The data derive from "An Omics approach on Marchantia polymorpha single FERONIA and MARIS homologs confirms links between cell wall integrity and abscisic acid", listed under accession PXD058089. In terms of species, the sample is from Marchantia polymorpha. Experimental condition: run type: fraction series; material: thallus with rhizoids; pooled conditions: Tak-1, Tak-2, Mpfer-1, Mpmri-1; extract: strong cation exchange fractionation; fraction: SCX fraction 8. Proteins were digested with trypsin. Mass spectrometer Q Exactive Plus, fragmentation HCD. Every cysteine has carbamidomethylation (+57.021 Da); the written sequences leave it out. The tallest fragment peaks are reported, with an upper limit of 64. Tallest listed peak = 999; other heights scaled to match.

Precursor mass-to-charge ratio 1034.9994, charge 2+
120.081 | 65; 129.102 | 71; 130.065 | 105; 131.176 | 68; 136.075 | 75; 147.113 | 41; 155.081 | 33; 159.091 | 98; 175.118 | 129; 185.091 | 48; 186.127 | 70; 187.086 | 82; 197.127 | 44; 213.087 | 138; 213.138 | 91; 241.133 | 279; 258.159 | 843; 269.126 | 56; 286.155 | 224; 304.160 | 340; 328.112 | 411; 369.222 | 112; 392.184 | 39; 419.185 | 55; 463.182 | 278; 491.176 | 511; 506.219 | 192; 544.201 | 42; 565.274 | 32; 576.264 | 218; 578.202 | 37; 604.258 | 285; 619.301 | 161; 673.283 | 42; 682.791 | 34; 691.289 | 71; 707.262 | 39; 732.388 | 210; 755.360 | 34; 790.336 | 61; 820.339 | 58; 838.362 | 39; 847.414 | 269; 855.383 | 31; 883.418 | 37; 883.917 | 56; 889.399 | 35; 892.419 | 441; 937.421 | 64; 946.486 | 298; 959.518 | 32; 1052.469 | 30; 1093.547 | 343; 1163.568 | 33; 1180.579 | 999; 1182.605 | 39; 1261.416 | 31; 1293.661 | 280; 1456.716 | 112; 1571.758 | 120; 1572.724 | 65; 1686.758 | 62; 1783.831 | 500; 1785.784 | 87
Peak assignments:
| m/z | ion |
|---|---|
| 120.08 | F immonium |
| 136.08 | Y immonium |
| 159.09 | W immonium |
| 175.12 | y1 |
| 185.09 | internal PD-CO |
| 197.13 | internal VP |
| 213.09 | internal PD |
| 258.16 | a2 |
| 286.16 | b2 |
| 304.16 | y2 |
| 328.11 | internal PDD |
| 419.19 | y3 |
| 491.18 | internal PDDY |
| 506.22 | y4 |
| 604.26 | internal PDDYI |
| 619.30 | y5 |
| 691.29 | internal PDDYIS |
| 732.39 | y6 |
| 847.41 | y7 |
| 883.42 | y15-H2O++ |
| 883.92 | y15-NH3++ |
| 889.40 | b7 |
| 892.42 | y15++ |
| 946.49 | y8 |
| 1093.55 | y9 |
| 1163.57 | y10-NH3 |
| 1180.58 | y10 |
| 1293.66 | y11 |
| 1456.72 | y12 |
| 1571.76 | y13 |
| 1686.76 | y14 |
| 1783.83 | y15 |
Best candidate: WVPDDYISFVDLLSDER
P(correct): 99%
Mods: none | Calculated mass: 2067.9789 Da | Error: +2.6 ppm | Protein: 3'-5' exonuclease domain-containing protein (MARPO_0072s0029, A0A2R6WN62) | Location: 174-190 | Order not fixed by the main ion series: W1-V2